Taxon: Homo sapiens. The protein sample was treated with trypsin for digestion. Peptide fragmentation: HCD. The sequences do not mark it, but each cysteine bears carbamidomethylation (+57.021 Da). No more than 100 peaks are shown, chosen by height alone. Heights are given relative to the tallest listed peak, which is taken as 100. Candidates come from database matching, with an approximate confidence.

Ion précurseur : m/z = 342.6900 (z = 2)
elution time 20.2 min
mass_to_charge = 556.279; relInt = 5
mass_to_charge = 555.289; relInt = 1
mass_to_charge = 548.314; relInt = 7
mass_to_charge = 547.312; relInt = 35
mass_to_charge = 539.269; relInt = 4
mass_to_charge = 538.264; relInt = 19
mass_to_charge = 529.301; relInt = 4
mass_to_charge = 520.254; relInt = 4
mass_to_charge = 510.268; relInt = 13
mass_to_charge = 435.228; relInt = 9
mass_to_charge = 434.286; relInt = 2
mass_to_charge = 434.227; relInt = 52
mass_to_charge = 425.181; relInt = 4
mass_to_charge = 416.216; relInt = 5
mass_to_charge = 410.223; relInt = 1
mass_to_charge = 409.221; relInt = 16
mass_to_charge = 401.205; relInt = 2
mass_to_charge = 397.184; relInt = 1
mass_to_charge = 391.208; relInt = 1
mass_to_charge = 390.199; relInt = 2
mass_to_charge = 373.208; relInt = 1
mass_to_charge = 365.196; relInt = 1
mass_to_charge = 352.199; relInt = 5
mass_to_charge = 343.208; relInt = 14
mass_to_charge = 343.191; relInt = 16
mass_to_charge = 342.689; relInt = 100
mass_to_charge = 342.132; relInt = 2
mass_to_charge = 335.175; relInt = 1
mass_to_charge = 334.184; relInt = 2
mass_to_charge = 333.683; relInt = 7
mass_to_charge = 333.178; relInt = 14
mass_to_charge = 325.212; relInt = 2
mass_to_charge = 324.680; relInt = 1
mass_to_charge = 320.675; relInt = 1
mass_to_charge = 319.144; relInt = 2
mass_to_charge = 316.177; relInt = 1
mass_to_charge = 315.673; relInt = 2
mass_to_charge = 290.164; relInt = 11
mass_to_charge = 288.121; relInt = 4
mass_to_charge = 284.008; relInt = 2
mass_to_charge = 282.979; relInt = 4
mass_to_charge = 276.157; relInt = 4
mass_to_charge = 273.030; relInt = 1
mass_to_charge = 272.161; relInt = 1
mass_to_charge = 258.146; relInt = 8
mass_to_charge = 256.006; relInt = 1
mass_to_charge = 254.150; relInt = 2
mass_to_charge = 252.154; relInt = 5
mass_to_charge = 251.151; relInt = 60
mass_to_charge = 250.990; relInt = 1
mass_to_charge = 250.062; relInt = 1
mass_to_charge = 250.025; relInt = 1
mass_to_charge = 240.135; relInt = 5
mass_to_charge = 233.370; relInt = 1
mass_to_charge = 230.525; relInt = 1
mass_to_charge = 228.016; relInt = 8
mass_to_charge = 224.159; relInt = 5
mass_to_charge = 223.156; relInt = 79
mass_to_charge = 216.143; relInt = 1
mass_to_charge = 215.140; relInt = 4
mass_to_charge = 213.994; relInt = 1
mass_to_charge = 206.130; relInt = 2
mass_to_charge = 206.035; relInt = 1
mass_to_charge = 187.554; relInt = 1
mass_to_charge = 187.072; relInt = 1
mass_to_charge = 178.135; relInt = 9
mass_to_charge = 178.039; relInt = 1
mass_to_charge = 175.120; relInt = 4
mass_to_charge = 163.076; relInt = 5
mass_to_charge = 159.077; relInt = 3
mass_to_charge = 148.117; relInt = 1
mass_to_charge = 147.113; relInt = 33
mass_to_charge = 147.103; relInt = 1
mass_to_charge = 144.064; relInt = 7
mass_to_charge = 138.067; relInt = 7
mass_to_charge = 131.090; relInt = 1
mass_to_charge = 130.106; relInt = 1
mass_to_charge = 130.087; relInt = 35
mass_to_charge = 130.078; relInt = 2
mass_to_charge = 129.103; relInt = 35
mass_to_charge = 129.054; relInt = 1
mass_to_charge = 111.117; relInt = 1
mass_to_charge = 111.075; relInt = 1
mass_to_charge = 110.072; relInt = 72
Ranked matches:
1. HITGEK - 99%
Modified residues: none | Molecular formula: C29H49N9O10 | Mass error: +7.6 ppm | Explained intensity: 84% | Protein: Beta-enolase (ENO3, P13929) | Residues: 270-275 | Order not fixed by the main ion series: none
What each peak is:
* 342.689 = precursor++
* 223.156 = a2+
* 110.072 = immonium H
* 251.151 = b2+
* 434.227 = y4+
* 547.312 = y5+
* 129.103 = y1-H2O+
* 130.087 = y1-NH3+
* 147.113 = y1+
* 538.264 = b5+
* 343.191 = precursor++ M+1
* 409.221 = b4+
* 333.178 = y3+
* 510.268 = a5+
* 435.228 = y4+ M+1
* 258.146 = y2-H2O+
* 548.314 = y5+ M+1
* 224.159 = a2+ M+1
* 252.154 = b2+ M+1
* 352.199 = b3+
* 416.216 = y4-H2O+
* 520.254 = b5-H2O+
* 288.121 = internal TGE
* 529.301 = y5-H2O+
* 276.157 = y2+
* 539.269 = b5+ M+1
* 215.140 = internal IT
* 159.077 = internal TG
* 334.184 = y3+ M+1
* 401.205 = internal ITGE
* 254.150 = internal ITG-H2O
* 111.075 = immonium H M+1
* 391.208 = b4-H2O+
* 272.161 = internal ITG
* 187.072 = internal GE
* 410.223 = b4+ M+1
* 131.090 = y1-NH3+ M+1
* 216.143 = internal IT M+1
* 130.106 = y1-H2O+ M+1
* 148.117 = y1+ M+1